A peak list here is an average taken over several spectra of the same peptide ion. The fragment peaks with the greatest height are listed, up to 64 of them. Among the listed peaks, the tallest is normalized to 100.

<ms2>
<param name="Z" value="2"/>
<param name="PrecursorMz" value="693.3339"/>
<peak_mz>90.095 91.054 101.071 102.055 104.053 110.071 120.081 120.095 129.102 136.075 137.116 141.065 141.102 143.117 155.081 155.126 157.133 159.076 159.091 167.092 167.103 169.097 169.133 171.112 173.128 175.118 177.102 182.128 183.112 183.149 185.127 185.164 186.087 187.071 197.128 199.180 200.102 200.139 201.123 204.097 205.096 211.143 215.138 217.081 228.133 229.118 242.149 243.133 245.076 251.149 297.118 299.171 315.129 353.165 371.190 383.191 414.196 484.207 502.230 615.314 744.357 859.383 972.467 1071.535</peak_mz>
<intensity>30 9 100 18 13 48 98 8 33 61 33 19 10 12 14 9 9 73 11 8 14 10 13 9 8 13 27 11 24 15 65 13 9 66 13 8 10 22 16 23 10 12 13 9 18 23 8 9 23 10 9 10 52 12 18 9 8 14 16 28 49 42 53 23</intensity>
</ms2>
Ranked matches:
#1 DAQVLDELMGER(+10) (confidence 0.99)
Modifications: a heavy SILAC label on R12
Explained intensity: 43%
Bonds covered: 9 of 11
Protein: Polyribonucleotide nucleotidyltransferase (pnp, P05055)
Position in protein: 361-372
Taxon: Escherichia coli
Residues the ladder does not order: D1-A2, G10-E11
Fragment ions: y1 (185.13) | y3 (371.19) | y4 (502.23) | y5 (615.31) | y6 (744.36) | y7 (859.38) | y8 (972.47) | y9 (1071.54) | b2 (187.07) | b3 (315.13) | b4 (414.20) | b3-18 (297.12) | a2 (159.08) | int. AQV (299.17) | immonium Q (101.07) | immonium E (102.06) | immonium M (104.05)

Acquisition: Sample source (organism): Escherichia coli. Spectra were acquired by HCD fragmentation.